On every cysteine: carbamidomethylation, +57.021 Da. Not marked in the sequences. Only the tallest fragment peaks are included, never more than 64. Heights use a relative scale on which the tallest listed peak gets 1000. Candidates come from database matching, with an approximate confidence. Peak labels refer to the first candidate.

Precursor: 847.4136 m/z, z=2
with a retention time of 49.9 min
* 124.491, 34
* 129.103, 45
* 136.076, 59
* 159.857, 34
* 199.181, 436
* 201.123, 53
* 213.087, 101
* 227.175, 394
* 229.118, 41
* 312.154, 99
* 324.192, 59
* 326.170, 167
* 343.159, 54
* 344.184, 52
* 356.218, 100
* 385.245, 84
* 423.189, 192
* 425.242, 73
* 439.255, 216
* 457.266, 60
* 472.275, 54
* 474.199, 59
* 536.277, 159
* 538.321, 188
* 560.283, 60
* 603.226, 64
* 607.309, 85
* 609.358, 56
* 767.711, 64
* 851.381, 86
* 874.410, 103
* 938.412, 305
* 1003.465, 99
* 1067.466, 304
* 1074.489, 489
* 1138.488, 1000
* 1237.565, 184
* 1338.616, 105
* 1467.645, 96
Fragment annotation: {"423.189": "y3", "536.277": "y4", "607.309": "y5", "851.381": "y7", "938.412": "y8", "1067.466": "y9", "1138.488": "y10", "1237.565": "y11", "1338.616": "y12", "1467.645": "y13", "227.175": "b2", "356.218": "b3", "457.266": "b4", "129.103": "y1-H2O", "472.275": "y4-CH4SO", "874.410": "y8-CH4SO", "1074.489": "y10-CH4SO", "439.255": "b4-H2O", "538.321": "b5-H2O", "609.358": "b6-H2O", "199.181": "a2", "201.123": "int. TV", "326.170": "int. LET-H2O", "344.184": "int. LET"}
Top candidate: LLETVAESDEALM[+15.9949]EK
Confidence: near certain
Theoretical neutral mass: 1692.8128 Da; Error: -0.1 ppm; Backbone bonds with an ion: 10 of 14; Order not fixed by the main ion series: D9-E10, M13-K15

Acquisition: Digestion was done with trypsin. Peptides were fragmented with HCD and the spectra were recorded on Q Exactive.